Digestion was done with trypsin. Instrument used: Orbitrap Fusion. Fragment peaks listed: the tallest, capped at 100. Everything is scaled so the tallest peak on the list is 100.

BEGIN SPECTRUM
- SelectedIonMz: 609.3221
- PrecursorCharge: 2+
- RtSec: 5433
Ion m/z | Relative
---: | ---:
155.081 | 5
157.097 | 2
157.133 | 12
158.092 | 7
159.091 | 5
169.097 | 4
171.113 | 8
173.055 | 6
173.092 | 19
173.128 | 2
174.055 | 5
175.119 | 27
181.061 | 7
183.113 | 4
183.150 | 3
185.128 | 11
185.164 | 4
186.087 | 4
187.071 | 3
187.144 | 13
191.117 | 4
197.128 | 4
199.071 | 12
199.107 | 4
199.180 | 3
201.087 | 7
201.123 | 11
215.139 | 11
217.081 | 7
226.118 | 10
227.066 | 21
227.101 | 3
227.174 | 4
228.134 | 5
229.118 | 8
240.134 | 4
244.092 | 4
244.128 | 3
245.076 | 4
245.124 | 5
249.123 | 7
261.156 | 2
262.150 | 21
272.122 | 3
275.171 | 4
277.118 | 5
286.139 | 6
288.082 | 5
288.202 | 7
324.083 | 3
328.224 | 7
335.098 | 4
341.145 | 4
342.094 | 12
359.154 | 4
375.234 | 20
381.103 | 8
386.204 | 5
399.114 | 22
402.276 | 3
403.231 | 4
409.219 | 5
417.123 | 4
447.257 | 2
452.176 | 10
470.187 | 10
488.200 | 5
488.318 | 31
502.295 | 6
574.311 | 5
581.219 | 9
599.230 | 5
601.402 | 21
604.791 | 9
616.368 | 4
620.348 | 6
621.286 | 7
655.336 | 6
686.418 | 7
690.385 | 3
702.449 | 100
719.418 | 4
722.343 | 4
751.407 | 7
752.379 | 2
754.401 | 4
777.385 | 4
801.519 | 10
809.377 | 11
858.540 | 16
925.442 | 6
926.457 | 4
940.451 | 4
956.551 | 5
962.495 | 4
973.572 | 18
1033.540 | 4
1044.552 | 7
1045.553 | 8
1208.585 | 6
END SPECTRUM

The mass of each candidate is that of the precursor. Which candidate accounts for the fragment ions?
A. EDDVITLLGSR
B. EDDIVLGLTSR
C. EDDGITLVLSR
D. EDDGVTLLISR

Answer: D, EDDGVTLLISR.

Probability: 99%
Ions assigned: y1+ = 175.119, y2+ = 262.150, y3+ = 375.234, y4+ = 488.318, y5+ = 601.402, y6+ = 702.449, y7+ = 801.519, y8+ = 858.540, y9+ = 973.572, b2+ = 245.076, b4+ = 417.123, y1-NH3+ = 158.092, y2-NH3+ = 245.124, b2-H2O+ = 227.066, b3-H2O+ = 342.094, b4-H2O+ = 399.114, b6-H2O+ = 599.230, a2+ = 217.081, int GV = 157.097, int DG = 173.055, int VT-CO = 173.128, int VT-H2O = 183.113, int TL-CO = 187.144, int TL-H2O = 197.128, int LL-CO = 199.180, int VT = 201.123, int TL = 215.139, int LL = 227.174, int DGV = 272.122, int DDG = 288.082, int TLL = 328.224